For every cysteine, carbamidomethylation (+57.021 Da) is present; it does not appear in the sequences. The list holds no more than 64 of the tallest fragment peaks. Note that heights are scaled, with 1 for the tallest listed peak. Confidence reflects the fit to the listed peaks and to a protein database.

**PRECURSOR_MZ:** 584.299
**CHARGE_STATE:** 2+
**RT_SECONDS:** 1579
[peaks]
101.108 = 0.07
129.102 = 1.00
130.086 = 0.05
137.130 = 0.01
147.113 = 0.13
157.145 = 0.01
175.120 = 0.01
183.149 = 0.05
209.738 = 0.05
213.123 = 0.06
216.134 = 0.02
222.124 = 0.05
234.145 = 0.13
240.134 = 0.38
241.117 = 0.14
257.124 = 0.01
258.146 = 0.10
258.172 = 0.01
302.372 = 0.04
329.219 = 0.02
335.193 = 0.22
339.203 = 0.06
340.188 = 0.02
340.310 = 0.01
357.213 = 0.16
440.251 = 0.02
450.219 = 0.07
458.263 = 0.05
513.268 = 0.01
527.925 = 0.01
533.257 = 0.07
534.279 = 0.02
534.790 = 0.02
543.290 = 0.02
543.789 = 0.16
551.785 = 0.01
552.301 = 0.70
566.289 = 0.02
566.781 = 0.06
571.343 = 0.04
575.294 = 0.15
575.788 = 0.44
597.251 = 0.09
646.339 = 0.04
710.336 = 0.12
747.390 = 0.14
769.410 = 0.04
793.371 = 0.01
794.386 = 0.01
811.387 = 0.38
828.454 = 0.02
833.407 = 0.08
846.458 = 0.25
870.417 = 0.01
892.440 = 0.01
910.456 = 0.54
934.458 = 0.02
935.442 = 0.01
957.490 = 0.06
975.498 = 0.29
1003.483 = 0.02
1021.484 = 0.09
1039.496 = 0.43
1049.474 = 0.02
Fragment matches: 147.113: y1, 234.145: y2, 335.193: y3, 450.219: y4, 597.251: y5, 710.336: y6, 811.387: y7, 910.456: y8, 1039.496: y9, 258.146: b2, 357.213: b3, 458.263: b4, 571.343: b5, 833.407: b7, 934.458: b8, 1021.484: b9, 129.102: y1-H2O, 130.086: y1-NH3, 216.134: y2-H2O, 533.257: y5-CH4SO, 646.339: y6-CH4SO, 747.390: y7-CH4SO, 793.371: y7-H2O, 846.458: y8-CH4SO, 892.440: y8-H2O, 975.498: y9-CH4SO, 240.134: b2-H2O, 241.117: b2-NH3, 339.203: b3-H2O, 340.188: b3-NH3, 440.251: b4-H2O, 769.410: b7-CH4SO, 957.490: b9-CH4SO, 1003.483: b9-H2O, 101.108: a1, 329.219: a3, 552.301: precursor-CH4SO++, 575.294: precursor-H2O++, 575.788: precursor-NH3++
Proposed peptide: KEVTLM(+15.99)DTSK
Certainty: 99%
Modified residues: oxidation on M6; Intensity explained: 90%; Cleavages seen: 9 of 9; Observed mass: 1166.583 Da

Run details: Sample: Homo sapiens. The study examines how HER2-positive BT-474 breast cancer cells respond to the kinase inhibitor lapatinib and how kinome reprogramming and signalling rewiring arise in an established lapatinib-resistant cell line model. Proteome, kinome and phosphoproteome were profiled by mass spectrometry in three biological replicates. Recorded for this sample: material: cultured breast cancer cells. Precursor fragmentation: HCD.